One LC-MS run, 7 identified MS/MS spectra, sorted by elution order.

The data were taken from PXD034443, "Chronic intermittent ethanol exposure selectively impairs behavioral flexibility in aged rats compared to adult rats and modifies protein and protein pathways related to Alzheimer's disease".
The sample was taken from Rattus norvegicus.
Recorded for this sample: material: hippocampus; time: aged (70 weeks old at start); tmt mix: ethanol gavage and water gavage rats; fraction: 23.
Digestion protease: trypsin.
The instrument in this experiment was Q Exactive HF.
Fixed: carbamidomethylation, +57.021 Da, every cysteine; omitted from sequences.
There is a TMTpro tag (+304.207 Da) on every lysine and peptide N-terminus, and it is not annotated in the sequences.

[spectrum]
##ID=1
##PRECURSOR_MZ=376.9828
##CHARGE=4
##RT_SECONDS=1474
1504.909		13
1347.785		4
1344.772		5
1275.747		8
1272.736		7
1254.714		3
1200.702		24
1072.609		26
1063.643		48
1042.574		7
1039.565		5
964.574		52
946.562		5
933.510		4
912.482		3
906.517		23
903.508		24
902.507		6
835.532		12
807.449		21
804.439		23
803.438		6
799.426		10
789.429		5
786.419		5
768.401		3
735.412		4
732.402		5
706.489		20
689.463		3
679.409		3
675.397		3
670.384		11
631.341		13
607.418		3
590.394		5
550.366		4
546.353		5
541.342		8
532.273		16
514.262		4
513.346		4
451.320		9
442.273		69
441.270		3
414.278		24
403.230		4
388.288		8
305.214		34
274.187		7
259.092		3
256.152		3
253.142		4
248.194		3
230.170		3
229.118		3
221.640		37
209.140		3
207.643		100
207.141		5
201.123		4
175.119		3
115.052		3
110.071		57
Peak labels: 451.320: y1 +K, 607.418: y2 +R, 706.489: y3 +V, 835.532: y4 +E, 964.574: y5 +E, 1063.643: y6 +V, 442.273: b1 +H, 221.640: b1++, 541.342: b2 +V, 670.384: b3 +E, 799.426: b4 +E, 590.394: y2-NH3, 689.463: y3-NH3, 946.562: y5-H2O, 414.278: a1, 513.346: a2, 1504.909: p, 201.123: internal VE-CO, 229.118: internal VE, 259.092: internal EE, 514.262: internal EEVR, 110.071: imm. H, 305.214: cleaved tag
Peptide call: HVEEVRK
Posterior probability: 99%
Alternatives: none
Precursor error: +0.2 ppm
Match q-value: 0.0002

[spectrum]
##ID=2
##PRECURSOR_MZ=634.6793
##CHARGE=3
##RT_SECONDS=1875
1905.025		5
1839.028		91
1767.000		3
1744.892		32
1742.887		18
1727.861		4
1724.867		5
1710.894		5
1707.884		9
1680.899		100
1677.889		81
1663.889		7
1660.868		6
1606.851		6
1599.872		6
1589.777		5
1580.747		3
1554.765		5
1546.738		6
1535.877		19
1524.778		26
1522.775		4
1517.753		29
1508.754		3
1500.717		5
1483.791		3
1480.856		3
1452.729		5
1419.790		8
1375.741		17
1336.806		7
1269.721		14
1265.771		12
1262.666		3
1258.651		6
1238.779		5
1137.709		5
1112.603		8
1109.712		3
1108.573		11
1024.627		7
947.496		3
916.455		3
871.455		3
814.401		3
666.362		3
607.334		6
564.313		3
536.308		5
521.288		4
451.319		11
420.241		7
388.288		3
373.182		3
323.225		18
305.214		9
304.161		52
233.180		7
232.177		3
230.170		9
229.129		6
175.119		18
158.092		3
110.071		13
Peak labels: 175.119: y1 +R, 304.161: y2 +E, 420.241: b1 +D, 1024.627: b4 +KAT, 1137.709: b5 +L, 1265.771: b6 +Q, 1336.806: b7 +A, 158.092: y1-NH3, 814.401: y7-CH4SO, 1710.894: b10-NH3, 1109.712: a5, 305.214: cleaved tag
Peptide call: DKATLQAM[Oxidation]DER
Posterior probability: 90%
Alternatives: none
Precursor error: -0.7 ppm
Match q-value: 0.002

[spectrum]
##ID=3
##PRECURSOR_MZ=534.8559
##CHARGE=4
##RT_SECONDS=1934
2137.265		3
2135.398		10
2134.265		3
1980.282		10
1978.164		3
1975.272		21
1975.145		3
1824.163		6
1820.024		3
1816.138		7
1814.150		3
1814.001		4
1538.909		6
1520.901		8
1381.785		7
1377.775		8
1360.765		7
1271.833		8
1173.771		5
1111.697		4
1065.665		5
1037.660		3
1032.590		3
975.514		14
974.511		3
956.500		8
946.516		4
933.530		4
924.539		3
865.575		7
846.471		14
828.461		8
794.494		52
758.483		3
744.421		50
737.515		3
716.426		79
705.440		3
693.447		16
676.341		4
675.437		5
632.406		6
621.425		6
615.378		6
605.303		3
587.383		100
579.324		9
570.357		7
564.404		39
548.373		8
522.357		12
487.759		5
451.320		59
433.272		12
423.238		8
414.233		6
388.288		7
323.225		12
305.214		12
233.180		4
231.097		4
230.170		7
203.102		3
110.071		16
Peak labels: 451.320: y1 +K, 548.373: y2 +P, 1271.833: y6, 737.515: b1 +K, 865.575: b2 +Q, 570.357: b5-NH3++, 305.214: cleaved tag
Peptide call: KQPPPKPK
Posterior probability: 90%
Alternatives: none
Precursor error: +0.4 ppm
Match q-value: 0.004

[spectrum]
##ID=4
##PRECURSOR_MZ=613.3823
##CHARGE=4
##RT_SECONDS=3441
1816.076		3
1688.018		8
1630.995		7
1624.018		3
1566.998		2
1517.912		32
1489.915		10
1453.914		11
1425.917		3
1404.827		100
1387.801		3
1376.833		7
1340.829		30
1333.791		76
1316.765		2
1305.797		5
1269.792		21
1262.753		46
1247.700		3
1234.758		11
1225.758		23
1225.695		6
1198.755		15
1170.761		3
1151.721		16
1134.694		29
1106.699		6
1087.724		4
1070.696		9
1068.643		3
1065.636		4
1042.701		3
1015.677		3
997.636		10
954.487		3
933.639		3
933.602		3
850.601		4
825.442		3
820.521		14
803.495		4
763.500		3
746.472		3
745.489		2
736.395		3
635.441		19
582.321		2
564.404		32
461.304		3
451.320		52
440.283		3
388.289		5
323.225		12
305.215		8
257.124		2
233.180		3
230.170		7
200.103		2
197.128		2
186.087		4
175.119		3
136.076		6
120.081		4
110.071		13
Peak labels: 451.320: y1 +K, 564.404: y2 +L, 635.441: y3 +A, 763.500: y4 +Q, 820.521: y5 +G, 933.602: y6 +L, 850.601: b2 +KL, 997.636: b3 +M[Oxidation], 1134.694: b4 +H, 1262.753: b5 +Q, 1333.791: b6 +A, 1404.827: b7 +A, 1517.912: b8 +L, 1630.995: b9 +L, 1688.018: b10 +G, 1816.076: b11 +Q, 745.489: y4-H2O, 746.472: y4-NH3, 803.495: y5-NH3, 933.639: b3-CH4SO, 1070.696: b4-CH4SO, 1198.755: b5-CH4SO, 1269.792: b6-CH4SO, 1316.765: b6-NH3, 1340.829: b7-CH4SO, 1387.801: b7-NH3, 1453.914: b8-CH4SO, 1566.998: b9-CH4SO, 1624.018: b10-CH4SO, 1106.699: a4, 1234.758: a5, 1305.797: a6, 1376.833: a7, 1489.915: a8, 1225.758: p++, 186.087: internal GQ, 200.103: internal QA, 257.124: internal GQA, 110.071: imm. H, 305.215: cleaved tag
Peptide call: KLM[Oxidation]HQAALLGQALK
Posterior probability: 99%
Alternatives: none
Precursor error: -1.0 ppm
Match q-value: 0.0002

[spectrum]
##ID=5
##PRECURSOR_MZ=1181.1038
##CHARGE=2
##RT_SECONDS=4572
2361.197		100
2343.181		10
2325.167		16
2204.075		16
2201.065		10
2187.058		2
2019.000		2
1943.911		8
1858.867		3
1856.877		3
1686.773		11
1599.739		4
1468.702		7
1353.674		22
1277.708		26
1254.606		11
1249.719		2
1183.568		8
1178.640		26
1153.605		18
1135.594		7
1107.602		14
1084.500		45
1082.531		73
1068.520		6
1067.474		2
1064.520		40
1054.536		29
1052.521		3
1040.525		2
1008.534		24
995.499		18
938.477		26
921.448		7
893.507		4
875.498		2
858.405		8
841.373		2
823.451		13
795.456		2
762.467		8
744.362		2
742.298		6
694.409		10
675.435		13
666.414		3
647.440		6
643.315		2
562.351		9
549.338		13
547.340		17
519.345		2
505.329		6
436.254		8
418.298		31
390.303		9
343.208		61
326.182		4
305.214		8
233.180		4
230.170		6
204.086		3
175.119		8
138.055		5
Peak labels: 175.119: y1 +R, 343.208: y3 +PA, 643.315: y6 +GQD, 744.362: y7 +T, 858.405: y8 +N, 1084.500: y10 +PE, 1183.568: y11 +V, 1254.606: y12 +A, 1353.674: y13 +V, 1468.702: y14 +D, 1599.739: y15 +M, 1686.773: y16 +S, 1856.877: y18 +GI, 1943.911: y19 +S, 418.298: b1 +L, 505.329: b2 +S, 562.351: b3 +G, 675.435: b4 +I, 762.467: b5 +S, 893.507: b6 +M, 1008.534: b7 +D, 1107.602: b8 +V, 1178.640: b9 +A, 1277.708: b10 +V, 2019.000: b17, 326.182: y3-NH3, 841.373: y8-NH3, 1067.474: y10-NH3, 875.498: b6-H2O, 390.303: a1, 647.440: a4, 1249.719: a10, 2361.197: p, 305.214: cleaved tag
Peptide call: LSGISMDVAVPENTGQDPAR
Posterior probability: 99%
Alternatives: none
Precursor error: -1.5 ppm
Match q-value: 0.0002

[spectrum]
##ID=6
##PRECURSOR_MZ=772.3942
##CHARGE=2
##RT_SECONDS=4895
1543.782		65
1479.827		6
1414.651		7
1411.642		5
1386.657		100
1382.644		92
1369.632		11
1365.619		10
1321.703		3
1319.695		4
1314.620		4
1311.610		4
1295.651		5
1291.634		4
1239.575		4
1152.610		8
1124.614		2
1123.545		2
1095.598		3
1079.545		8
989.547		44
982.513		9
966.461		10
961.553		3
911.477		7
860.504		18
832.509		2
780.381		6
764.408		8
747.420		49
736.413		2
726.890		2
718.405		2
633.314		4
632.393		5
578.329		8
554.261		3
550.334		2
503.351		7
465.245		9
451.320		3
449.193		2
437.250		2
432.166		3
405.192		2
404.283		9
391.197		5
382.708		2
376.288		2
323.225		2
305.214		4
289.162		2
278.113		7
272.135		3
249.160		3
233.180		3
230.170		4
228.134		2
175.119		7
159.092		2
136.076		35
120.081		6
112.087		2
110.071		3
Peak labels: 175.119: y1 +R, 289.162: y2 +N, 449.193: y3 +C, 633.314: y5 +AL, 780.381: y6 +F, 966.461: y7 +W, 1079.545: y8 +I, 465.245: b1 +C, 578.329: b2 +I, 764.408: b3 +W, 911.477: b4 +F, 982.513: b5 +A, 1095.598: b6 +L, 272.135: y2-NH3, 432.166: y3-NH3, 437.250: a1, 550.334: a2, 736.413: a3, 1543.782: p, 112.087: imm. R-NH3, 120.081: imm. F, 159.092: imm. W, 305.214: cleaved tag
Peptide call: CIWFALCNR
Posterior probability: 99%
Alternatives: none
Precursor error: -1.4 ppm
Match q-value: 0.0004

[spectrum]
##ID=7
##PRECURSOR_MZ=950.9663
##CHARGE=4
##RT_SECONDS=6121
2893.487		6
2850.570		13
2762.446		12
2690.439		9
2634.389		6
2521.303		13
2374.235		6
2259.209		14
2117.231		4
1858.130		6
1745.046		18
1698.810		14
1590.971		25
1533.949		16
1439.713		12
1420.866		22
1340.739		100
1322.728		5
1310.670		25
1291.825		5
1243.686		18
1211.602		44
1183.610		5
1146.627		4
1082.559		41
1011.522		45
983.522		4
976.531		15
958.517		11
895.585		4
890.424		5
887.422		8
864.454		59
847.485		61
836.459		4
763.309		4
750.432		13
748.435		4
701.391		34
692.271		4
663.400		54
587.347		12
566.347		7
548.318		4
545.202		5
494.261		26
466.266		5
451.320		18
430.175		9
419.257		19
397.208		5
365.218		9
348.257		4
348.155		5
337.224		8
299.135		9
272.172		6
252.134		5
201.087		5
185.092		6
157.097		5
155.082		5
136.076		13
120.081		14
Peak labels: 451.320: y1 +K, 566.347: y2 +D, 663.400: y3 +P, 750.432: y4 +S, 847.485: y5 +P, 976.531: y6 +E, 1146.627: y8 +GI, 1243.686: y9 +P, 1340.739: y10 +P, 419.257: b1 +N, 587.347: b3 +PA, 701.391: b4 +N, 864.454: b5 +Y, 1011.522: b6 +F, 1082.559: b7 +A, 1211.602: b8 +E, 1310.670: b9 +V, 1439.713: b10 +E, 1698.810: b12 +QM, 958.517: y6-H2O, 1322.728: y10-H2O, 836.459: a5, 983.522: a6, 1183.610: a8, 155.082: internal PG, 157.097: internal PS-CO, 185.092: internal PS, 201.087: internal AE, 252.134: internal PPG, 299.135: internal PSN, 348.155: internal FAE, 365.218: internal PPGI, 397.208: internal PGIE, 430.175: internal PSNM, 494.261: internal PPGIE, 120.081: imm. F, 136.076: imm. Y
Peptide call: NPANYFAEVEQMAFDPSNMPPGIEPSPDK
Posterior probability: 99%
Alternatives: none
Precursor error: +0.1 ppm
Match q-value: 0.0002